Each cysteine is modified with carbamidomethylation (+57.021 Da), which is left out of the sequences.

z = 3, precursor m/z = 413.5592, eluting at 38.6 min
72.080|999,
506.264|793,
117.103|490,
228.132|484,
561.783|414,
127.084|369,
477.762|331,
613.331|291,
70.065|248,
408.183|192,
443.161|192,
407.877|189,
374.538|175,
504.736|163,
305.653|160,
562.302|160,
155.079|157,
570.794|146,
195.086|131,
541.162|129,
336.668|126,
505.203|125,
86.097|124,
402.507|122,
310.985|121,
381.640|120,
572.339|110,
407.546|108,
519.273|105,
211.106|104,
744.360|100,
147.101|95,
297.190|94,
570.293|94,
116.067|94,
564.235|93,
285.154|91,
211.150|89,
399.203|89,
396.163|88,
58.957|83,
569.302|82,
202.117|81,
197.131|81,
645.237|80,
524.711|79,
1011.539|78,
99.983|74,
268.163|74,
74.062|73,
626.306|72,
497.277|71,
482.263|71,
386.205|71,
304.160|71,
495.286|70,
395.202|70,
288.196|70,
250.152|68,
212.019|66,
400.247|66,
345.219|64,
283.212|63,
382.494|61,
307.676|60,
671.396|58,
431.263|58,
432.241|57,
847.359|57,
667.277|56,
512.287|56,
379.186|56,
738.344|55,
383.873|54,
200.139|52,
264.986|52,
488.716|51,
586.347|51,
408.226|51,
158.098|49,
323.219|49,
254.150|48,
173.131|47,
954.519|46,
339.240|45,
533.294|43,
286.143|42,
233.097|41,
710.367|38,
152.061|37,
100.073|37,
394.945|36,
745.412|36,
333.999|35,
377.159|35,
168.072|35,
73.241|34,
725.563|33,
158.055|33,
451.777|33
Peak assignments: 72.080 imm(V) | 506.264 y9 2+ | 228.132 b2 | 561.783 y10-NH3 2+ | 477.762 y8 2+ | 613.331 y5 | 70.065 imm(P) | 407.877 precursor-NH3 3+ | 86.097 imm(L/I) | 407.546 precursor-H2O 3+ | 211.106 b2-NH3 | 570.293 y10 2+ | 285.154 b3 | 399.203 internal GPLM | 1011.539 y9 | 268.163 internal GPL | 497.277 y9-H2O 2+ | 482.263 b9 2+ | 495.286 b5 | 512.287 y4 | 200.139 a2 | 954.519 y8 | 710.367 b7-NH3
Best match: VQGPLMTVHTR (confident, 99%)
Monoisotopic mass: 1237.6601 Da; Precursor error: -3.5 ppm; Intensity explained: 42%; Protein: Membrane-associated Zn-dependent protease (HFX_1952, I3R5Y8); Organism: Haloferax mediterranei; Measured neutral mass: 1237.656 Da; Order not fixed by the main ion series: P4-L5, V8-H9, T10-R11

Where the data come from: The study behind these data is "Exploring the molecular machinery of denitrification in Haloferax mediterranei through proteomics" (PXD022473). Origin (species): Haloferax mediterranei ATCC 33500. Cleavage enzyme: trypsin. How were the ions fragmented? By CID.